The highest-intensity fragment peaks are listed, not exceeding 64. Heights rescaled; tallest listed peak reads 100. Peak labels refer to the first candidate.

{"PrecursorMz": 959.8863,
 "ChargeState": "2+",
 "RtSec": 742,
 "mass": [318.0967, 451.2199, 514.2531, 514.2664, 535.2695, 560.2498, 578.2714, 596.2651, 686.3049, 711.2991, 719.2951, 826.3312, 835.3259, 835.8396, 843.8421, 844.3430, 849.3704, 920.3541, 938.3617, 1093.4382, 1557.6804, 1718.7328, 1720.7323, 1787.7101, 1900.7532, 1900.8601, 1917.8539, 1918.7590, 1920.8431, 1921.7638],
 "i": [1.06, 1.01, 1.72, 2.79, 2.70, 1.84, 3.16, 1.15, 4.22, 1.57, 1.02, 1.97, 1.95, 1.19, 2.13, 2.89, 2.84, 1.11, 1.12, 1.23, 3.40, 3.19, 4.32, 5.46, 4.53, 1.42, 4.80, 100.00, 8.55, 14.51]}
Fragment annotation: 514.2664 = y4 | 686.3049 = y6 | 849.3704 = y7 | 1093.4382 = y9 | 843.8421 = y14++ | 1787.7101 = y15 | 596.2651 = b5 | 711.2991 = b6 | 826.3312 = b7 | 835.3259 = y14-NH3++ | 578.2714 = b5-H2O | 1918.7590 = precursor | 844.3430 = y14++ M+1
Possible sequences:
1. MTYSLDDDEYGDHTEK: 0.99
Modified residues: none | Elemental formula: C80H115N19O34S | Mass error: +0.3 ppm | Intensity explained: 70% | Backbone bonds with an ion: 8 of 15 | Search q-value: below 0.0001 | Protein: RNA polymerase, sigma-24 subunit, ECF subfamily (Amuc_0459, B2UNI5) | Protein positions: 99-114

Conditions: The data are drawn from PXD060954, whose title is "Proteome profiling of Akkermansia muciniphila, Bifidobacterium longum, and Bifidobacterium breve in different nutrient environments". Sample origin: Akkermansia muciniphila ATCC BAA-835. The sample: strain: ATCC BAA-835; treatment: monoculture; medium: BHI base medium; material: cell pellet; time: 24 h. Protein cleavage by trypsin. The instrument was timsTOF Pro.